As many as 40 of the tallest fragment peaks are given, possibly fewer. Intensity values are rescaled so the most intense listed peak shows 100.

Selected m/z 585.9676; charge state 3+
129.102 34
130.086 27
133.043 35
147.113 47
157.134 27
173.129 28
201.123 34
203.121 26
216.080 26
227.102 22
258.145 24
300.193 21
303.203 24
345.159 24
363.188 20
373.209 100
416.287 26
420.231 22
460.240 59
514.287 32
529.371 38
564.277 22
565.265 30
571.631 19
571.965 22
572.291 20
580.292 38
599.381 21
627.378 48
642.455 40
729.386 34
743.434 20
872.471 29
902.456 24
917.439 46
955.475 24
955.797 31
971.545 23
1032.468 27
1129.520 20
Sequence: [+43.0058]-WRKLPDGMDQLPEK
Est. probability: 99%
Other possibilities: nothing close
Modified residues: carbamylation on the N-terminus | Molecular formula: C77H122N22O23S | Monoisotopic mass: 1754.8774 Da | Cleavages seen: 7 of 13 | Protein: MORC family CW-type zinc finger protein 3 (MORC3, Q14149) | Organism: Homo sapiens | Neutral mass: 1754.881 Da | Stretches of unproven order: W1-K3, G7-M8, D9-L11, P12-E13
Assigned peaks: [(147.11, "y1 +K"), (373.21, "y3 +PE"), (729.39, "y6 +DQL"), (917.44, "y8 +GM"), (1032.47, "y9 +D"), (1129.52, "y10 +P"), (565.27, "y10^2"), (514.29, "b3 +[+43.0058]-WRK"), (627.38, "b4 +L"), (420.23, "b6^2 +PD"), (129.10, "y1-H2O"), (130.09, "y1-NH3"), (258.15, "y2-H2O"), (599.38, "a4"), (580.29, "precursor-NH3^3"), (227.10, "int(PE)")]

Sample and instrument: The sample analysed here came from Homo sapiens. Sample conditions: strain: U2OS; treatment: hydroxyurea; time: 24 h; extract: His10-SUMO-2 conjugate purification (denaturing). Cleavage enzyme: trypsin. Fragmentation: HCD.